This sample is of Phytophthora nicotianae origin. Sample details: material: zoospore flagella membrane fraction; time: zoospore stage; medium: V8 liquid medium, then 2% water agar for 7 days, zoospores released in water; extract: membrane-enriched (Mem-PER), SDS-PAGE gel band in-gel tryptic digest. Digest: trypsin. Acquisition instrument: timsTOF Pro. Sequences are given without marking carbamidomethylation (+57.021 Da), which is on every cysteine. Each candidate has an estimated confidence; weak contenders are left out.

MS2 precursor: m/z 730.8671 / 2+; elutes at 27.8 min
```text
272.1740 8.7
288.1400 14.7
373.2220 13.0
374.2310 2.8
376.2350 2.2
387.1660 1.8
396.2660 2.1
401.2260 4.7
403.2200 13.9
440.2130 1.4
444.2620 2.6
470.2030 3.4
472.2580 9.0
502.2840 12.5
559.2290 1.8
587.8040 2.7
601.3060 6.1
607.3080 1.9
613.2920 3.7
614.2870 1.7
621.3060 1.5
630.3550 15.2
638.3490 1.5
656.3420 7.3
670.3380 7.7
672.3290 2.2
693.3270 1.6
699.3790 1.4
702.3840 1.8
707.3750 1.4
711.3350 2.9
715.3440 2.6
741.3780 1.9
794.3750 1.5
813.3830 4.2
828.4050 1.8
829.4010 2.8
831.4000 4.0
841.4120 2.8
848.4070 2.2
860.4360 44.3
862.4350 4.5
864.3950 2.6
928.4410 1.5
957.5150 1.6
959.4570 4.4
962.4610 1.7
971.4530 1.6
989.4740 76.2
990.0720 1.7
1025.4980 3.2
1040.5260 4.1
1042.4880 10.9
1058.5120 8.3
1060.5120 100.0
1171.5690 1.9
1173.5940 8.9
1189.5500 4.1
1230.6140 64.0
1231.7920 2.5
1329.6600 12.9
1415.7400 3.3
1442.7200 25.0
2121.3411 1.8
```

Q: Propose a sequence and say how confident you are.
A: MVGLAEETQVMPR
Probability: 95%

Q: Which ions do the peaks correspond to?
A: 272.1740 = y2 +PR, 403.2200 = y3 +M, 502.2840 = y4 +V, 630.3550 = y5 +Q, 860.4360 = y7 +ET, 989.4740 = y8 +E, 1060.5120 = y9 +A, 1173.5940 = y10 +L, 1230.6140 = y11 +G, 1329.6600 = y12 +V, 288.1400 = b3 +MVG, 401.2260 = b4 +L, 472.2580 = b5 +A, 601.3060 = b6 +E, 831.4000 = b8 +ET, 959.4570 = b9 +Q, 1058.5120 = b10 +V, 1189.5500 = b11 +M, 971.4530 = y8-H2O, 1042.4880 = y9-H2O, 607.3080 = y11-NH3²⁺, 656.3420 = y12-H2O²⁺, 813.3830 = b8-H2O, 1040.5260 = b10-H2O, 1171.5690 = b11-H2O

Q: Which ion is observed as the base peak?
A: At m/z 1060.5120 the ion is y9, which denotes the last 9 residues (AEETQVMPR), charge 1+.